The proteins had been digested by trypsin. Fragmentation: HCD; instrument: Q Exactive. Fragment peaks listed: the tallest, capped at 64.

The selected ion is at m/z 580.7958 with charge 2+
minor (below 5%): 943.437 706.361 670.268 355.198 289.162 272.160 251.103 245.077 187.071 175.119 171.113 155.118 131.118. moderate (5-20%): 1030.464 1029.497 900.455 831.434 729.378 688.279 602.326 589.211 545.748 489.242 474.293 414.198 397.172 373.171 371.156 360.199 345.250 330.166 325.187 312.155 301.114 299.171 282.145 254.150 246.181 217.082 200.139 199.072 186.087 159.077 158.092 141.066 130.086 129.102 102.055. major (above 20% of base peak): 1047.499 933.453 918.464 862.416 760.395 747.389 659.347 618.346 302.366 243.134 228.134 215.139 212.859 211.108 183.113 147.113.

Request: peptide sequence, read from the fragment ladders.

Precursor m/z = 580.7958, charge = 2+, neutral mass = 1159.577 Da.

Starting from water plus a proton (19.018), the y series reads from the C-terminus:
y1 147.113: +128.095 = K
y2 246.181: +99.068 = V
y3 345.250: +99.069 = V
y4 474.293: +129.043 = E
y6 618.346: +144.053 = a gap, perhaps G + S
y7 747.389: +129.043 = E
y8 862.416: +115.027 = D
y9 933.453: +71.037 = A
y10 1047.499: +114.046 = N
Step from the last y ion to MH+: 113.09 = L/I

The b ladder begins at 1.007 (a proton) and is read from the N-terminus:
b2 228.134: +227.127 = a gap, perhaps A + R, or L/I + N, or Q + V
b3 299.171: +71.037 = A
b4 414.198: +115.027 = D

Result: LNADE{144.053}EVVK, incomplete where a mass is shown. L is written for L/I.

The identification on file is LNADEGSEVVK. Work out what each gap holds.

144.053 = GS (calculated 144.053)
Whole peptide: calculated 1159.572 Da, measured 1159.577.

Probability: 0.99
Assigned peaks:
102.055  immonium E
129.102  y1-H2O
130.086  y1-NH3
147.113  y1
158.092  int(NA-CO)
159.077  int(AD-CO)
186.087  int(NA)
187.071  int(AD)
199.072  int(SE-H2O)
200.139  a2
211.108  b2-NH3
217.082  int(SE)
228.134  b2
245.077  int(DE)
246.181  y2
272.160  y5-H2O++
282.145  b3-NH3
299.171  b3
301.114  int(NAD)
345.250  y3
373.171  int(GSEV)
397.172  b4-NH3
414.198  b4
474.293  y4
618.346  y6
670.268  b7-NH3
729.378  y7-H2O
747.389  y7
862.416  y8
933.453  y9
1030.464  y10-NH3
1047.499  y10